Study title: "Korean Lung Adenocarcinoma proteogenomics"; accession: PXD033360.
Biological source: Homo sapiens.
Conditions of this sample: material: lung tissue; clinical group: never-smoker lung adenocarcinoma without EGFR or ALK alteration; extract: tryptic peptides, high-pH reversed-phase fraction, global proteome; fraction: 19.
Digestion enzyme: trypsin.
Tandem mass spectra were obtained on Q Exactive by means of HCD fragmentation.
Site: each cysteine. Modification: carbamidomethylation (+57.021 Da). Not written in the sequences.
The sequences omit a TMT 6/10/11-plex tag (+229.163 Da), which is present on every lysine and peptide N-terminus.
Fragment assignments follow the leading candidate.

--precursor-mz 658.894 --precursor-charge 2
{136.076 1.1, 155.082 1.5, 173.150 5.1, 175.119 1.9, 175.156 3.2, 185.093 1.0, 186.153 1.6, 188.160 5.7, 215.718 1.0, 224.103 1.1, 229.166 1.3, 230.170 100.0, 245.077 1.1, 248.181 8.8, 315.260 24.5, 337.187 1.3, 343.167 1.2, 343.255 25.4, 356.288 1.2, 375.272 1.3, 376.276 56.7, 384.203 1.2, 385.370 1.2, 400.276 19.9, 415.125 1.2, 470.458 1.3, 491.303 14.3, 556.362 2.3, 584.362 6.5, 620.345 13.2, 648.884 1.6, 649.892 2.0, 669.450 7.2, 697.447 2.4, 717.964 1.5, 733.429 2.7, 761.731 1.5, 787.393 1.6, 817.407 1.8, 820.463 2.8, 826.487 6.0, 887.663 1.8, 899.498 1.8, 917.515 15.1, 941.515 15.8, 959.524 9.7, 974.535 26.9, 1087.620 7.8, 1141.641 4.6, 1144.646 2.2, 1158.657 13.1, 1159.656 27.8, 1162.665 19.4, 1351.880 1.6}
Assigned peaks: 376.276 = y1 | 491.303 = y2 | 620.345 = y3 | 733.429 = y4 | 820.463 = y5 | 917.515 = y6 | 974.535 = y7 | 343.255 = b1 | 400.276 = b2 | 584.362 = b4 | 697.447 = b5 | 826.487 = b6 | 941.515 = b7 | 899.498 = y6-H2O | 315.260 = a1 | 556.362 = a4 | 669.450 = a5 | 649.892 = precursor-H2O^2 | 155.082 = int GP | 185.093 = int PS | 245.077 = int ED | 230.170 = tag ion
Rank 1: LGPSIEDK [near certain]
Formula: C53[13C]8H103N11[15N]2O18; Calculated monoisotopic mass: 1315.7753 Da; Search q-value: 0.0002; Source protein: EH domain-binding protein 1-like protein 1 (EHBP1L1, Q8N3D4); Protein's organism: Homo sapiens; Neutral mass: 1315.773 Da